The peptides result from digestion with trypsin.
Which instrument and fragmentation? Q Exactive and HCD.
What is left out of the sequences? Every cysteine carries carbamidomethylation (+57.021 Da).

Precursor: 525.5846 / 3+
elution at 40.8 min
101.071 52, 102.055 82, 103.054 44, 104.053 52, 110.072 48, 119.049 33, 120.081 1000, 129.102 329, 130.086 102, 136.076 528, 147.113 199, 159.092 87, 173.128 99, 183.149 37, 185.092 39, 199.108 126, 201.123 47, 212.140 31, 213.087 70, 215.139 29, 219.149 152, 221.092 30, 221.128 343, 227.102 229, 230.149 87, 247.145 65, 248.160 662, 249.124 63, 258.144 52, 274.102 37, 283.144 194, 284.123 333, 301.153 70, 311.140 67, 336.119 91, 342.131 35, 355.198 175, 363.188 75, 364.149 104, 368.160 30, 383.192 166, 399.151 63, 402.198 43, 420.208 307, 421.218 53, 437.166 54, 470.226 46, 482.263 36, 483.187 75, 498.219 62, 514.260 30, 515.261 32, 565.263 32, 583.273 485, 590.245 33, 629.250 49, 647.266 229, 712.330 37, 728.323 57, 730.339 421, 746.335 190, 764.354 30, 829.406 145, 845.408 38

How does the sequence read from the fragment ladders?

Precursor m/z 525.5846 at 3+ works out to 1573.732 Da neutral mass.

y ladder, starting at 19.018 for water plus a proton, read from the C-terminus:
y1 147.113: +128.095 = K
y2 248.160: +101.047 = T
y3 363.188: +115.028 = D
y4 420.208: +57.020 = G
y5 583.273: +163.065 = Y
y6 730.339: +147.066 = F
y7 829.406: +99.067 = V
Remainder from the last y ion to MH+: 745.33 = a stretch of undetermined residues

Here is the b series, read from the N-terminus and starting from a proton (1.007):
b2 249.124: +248.117 = a mass that would fit F + T
b3 364.149: +115.025 = D
b5 590.245: +226.096 = a mass that would fit E + P
b6 647.266: +57.021 = G
b7 746.335: +99.069 = V
b8 845.408: +99.073 = V

Combined: <gap 248.117>D<gap 226.096>GVVFYGDTK. These steps give only the mass of each gap.

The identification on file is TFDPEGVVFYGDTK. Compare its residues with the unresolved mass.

248.117: TF, 248.116 by calculation
226.096: PE, 226.095 by calculation
The whole peptide comes to 1573.730 Da, against 1573.732 measured.

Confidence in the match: 99%
Matched peaks: y1 (147.11), y2 (248.16), y3 (363.19), y4 (420.21), y5 (583.27), y6 (730.34), y7 (829.41), b2 (249.12), b3 (364.15), b5 (590.25), b6 (647.27), b7 (746.34), b8 (845.41), y1-H2O (129.10), y1-NH3 (130.09), y2-H2O (230.15), y4-H2O (402.20), y5-H2O (565.26), y6-H2O (712.33), b6-H2O (629.25), b7-H2O (728.32), a2 (221.13), internal DP-CO (185.09), internal PE-CO (199.11), internal DP (213.09), internal VF-CO (219.15), internal YG (221.09), internal PE (227.10), internal VF (247.15), internal GDT (274.10), internal FY-CO (283.14), internal PEG (284.12), internal FY (311.14), internal YGD (336.12), internal DPE (342.13), internal FYG (368.16), internal PEGV (383.19), internal DPEG (399.15), internal YGDT (437.17), internal PEGVV (482.26), internal FYGD (483.19), imm E (102.06), imm F (120.08), imm Y (136.08)